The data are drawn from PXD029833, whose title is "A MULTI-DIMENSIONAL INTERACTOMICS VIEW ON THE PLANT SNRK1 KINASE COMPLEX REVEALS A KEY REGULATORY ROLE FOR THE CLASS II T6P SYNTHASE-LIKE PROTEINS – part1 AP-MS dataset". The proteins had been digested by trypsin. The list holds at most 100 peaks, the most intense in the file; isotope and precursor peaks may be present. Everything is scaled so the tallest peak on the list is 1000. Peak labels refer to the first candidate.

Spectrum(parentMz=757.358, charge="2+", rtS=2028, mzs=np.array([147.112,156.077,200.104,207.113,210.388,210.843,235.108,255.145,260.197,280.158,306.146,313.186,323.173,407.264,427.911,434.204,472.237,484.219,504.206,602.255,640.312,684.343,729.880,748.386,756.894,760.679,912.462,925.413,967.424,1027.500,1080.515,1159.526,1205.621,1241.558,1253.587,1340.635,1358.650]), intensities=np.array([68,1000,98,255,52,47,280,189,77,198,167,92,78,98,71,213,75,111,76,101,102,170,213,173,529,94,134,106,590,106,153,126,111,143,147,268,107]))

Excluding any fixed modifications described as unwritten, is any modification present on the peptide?
No.

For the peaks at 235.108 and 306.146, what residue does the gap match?
The spacing of 71.038 matches alanine (A), whose residue mass is 71.037.

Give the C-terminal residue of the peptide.
Histidine (H)

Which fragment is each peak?
| m/z | ion |
|---|---|
| 156.077 | y1 +H |
| 255.145 | y2 +V |
| 602.255 | y5 +DMT |
| 967.424 | y8 +HLD |
| 484.219 | y8++ |
| 1080.515 | y9 +I |
| 640.312 | y11++ +AQ |
| 235.108 | b2 +AY |
| 306.146 | b3 +A |
| 434.204 | b4 +Q |
| 684.343 | b6 +IH |
| 912.462 | b8 +LD |
| 1027.500 | b9 +D |
| 1358.650 | b12 +MTV |
| 1241.558 | b11-H2O |
| 1340.635 | b12-H2O |
| 207.113 | a2 |
| 200.104 | AQ internal |
| 313.186 | AQI internal |

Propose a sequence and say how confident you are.
AYAQIHLDDMTVH - 0.99

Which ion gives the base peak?
At m/z 156.077: y1, corresponding to the last residue (H), charge 1+.